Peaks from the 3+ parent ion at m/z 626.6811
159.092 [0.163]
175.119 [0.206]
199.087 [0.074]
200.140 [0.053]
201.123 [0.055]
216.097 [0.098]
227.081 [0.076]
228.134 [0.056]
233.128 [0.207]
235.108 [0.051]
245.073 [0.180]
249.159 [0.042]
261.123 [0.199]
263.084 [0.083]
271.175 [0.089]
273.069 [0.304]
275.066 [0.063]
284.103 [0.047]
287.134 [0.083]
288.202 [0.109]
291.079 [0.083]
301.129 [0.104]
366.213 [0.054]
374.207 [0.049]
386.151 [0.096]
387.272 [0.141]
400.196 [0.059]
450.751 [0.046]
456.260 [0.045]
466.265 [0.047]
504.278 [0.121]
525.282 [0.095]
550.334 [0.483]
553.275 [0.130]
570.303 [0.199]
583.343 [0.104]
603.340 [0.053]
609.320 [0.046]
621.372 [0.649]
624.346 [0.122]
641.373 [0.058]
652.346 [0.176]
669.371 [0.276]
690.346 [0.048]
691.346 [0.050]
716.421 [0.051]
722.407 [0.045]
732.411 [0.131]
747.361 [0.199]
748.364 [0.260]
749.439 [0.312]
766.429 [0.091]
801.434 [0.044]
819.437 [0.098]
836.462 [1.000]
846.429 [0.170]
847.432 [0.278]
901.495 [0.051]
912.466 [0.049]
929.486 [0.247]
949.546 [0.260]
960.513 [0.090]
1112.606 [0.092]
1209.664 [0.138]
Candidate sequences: {"VGLWNVPYISQAYVIR": "near certain, 99%"}
Calculated mass: 1877.0200 Da
Matched intensity: 62%
Bond coverage: 11 of 15
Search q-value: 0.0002
Taxon: Rattus norvegicus
Measured neutral mass: 1877.021 Da
Order taken from the database: V1-W4, S10-Q11
Ions assigned:
159.092 [0.163] (immonium W)
175.119 [0.206] (y1)
199.087 [0.074] (?)
200.140 [0.053] (?)
201.123 [0.055] (IS internal)
216.097 [0.098] (SQ internal)
227.081 [0.076] (?)
228.134 [0.056] (?)
233.128 [0.207] (PY-CO internal)
235.108 [0.051] (AY internal)
245.073 [0.180] (?)
249.159 [0.042] (?)
261.123 [0.199] (PY internal)
263.084 [0.083] (?)
271.175 [0.089] (y2-NH3)
273.069 [0.304] (?)
275.066 [0.063] (?)
284.103 [0.047] (?)
287.134 [0.083] (SQA internal)
288.202 [0.109] (y2)
291.079 [0.083] (?)
301.129 [0.104] (WN internal)
366.213 [0.054] (?)
374.207 [0.049] (PYI internal)
386.151 [0.096] (?)
387.272 [0.141] (y3)
400.196 [0.059] (WNV internal)
450.751 [0.046] (?)
456.260 [0.045] (b4)
466.265 [0.047] (?)
504.278 [0.121] (?)
525.282 [0.095] (?)
550.334 [0.483] (y4)
553.275 [0.130] (b5-NH3)
570.303 [0.199] (b5)
583.343 [0.104] (?)
603.340 [0.053] (?)
609.320 [0.046] (?)
621.372 [0.649] (y5)
624.346 [0.122] (?)
641.373 [0.058] (a6)
652.346 [0.176] (b6-NH3)
669.371 [0.276] (b6)
690.346 [0.048] (?)
691.346 [0.050] (?)
716.421 [0.051] (?)
722.407 [0.045] (?)
732.411 [0.131] (?)
747.361 [0.199] (?)
748.364 [0.260] (?)
749.439 [0.312] (?)
766.429 [0.091] (b7)
801.434 [0.044] (?)
819.437 [0.098] (y7-NH3)
836.462 [1.000] (y7)
846.429 [0.170] (?)
847.432 [0.278] (?)
901.495 [0.051] (a8)
912.466 [0.049] (b8-NH3)
929.486 [0.247] (b8)
949.546 [0.260] (y8)
960.513 [0.090] (?)
1112.606 [0.092] (y9)
1209.664 [0.138] (y10)

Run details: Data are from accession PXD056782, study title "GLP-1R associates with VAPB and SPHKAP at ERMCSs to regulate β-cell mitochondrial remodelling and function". This one is from Rattus norvegicus. The sample: material: beta cell line (insulinoma cells); extract: anti-FLAG co-immunoprecipitate, on-bead tryptic digest. The proteins underwent trypsin digestion. Spectra from Q Exactive, fragmentation method HCD.